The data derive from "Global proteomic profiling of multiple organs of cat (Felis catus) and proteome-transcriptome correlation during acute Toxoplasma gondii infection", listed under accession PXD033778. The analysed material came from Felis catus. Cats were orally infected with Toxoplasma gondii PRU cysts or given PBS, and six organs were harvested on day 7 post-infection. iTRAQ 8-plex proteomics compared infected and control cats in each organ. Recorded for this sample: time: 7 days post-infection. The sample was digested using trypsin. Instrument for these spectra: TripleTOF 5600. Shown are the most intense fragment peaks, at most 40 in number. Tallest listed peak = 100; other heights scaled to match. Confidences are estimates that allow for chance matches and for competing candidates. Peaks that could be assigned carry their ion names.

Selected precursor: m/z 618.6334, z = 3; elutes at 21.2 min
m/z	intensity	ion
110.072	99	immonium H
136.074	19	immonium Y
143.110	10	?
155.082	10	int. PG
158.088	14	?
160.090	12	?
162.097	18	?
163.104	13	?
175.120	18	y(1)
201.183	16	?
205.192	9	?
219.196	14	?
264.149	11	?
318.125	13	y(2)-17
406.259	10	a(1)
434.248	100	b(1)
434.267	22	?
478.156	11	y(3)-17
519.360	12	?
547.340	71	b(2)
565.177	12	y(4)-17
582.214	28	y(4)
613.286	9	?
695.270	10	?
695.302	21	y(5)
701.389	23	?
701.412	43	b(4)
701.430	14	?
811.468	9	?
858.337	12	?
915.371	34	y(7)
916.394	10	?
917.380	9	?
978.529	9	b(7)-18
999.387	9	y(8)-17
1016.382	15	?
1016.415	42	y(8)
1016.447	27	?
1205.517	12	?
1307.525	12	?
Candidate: (+304.21)-ELPGHTGYLSC(+57.02)C(+57.02)R (99%)
Molecular formula: C71[13C]7H124N23[15N]O24S2
Explained intensity: 64%
Backbone bonds with an ion: 8 of 12
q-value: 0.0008
Neutral mass: 1852.878 Da